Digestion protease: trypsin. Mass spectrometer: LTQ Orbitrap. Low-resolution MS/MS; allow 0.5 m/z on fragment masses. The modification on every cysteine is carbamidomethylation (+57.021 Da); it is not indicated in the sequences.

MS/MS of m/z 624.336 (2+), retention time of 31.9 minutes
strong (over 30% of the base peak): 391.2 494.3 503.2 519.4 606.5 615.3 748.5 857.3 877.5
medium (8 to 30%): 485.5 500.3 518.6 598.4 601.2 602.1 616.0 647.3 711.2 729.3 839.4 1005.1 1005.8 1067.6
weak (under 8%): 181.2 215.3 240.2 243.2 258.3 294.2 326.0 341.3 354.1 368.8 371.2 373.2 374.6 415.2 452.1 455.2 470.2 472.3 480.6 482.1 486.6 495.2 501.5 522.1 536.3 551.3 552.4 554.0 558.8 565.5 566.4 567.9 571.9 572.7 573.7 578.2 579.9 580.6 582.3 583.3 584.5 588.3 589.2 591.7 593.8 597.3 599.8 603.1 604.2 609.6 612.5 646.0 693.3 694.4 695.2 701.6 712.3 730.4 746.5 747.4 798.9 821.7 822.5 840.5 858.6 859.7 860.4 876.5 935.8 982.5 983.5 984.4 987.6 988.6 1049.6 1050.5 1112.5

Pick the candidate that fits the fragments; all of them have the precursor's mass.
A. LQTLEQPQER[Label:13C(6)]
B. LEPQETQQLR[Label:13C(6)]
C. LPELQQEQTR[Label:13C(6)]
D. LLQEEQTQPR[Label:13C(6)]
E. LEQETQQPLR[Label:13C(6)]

E = LEQETQQPLR[Label:13C(6)]. Count of matched b and y ions: 3 for A, 11 for B, 5 for C, 3 for D and 18 for E.

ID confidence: very strong, 99%
Marked peaks: y3 (391.2) | precursor-H2O++ (615.3) | y8-H2O++ (494.3) | b7 (857.3) | y4 (519.4) | y8++ (503.2) | y6 (748.5) | y7 (877.5) | y5 (647.3) | b6 (729.3) | b9 (1067.6) | y8 (1005.8) | b7-H2O (839.4) | b5 (601.2) | b6-H2O (711.2) | b4 (500.3) | y8-NH3 (988.6) | b5-H2O (583.3) | b3 (371.2) | b2 (243.2) | y1 (181.2) | b9-H2O (1049.6) | a2 (215.3) | y9++ (567.9) | b5-H2O isotope (584.5) | y2 (294.2) | b4 isotope (501.5)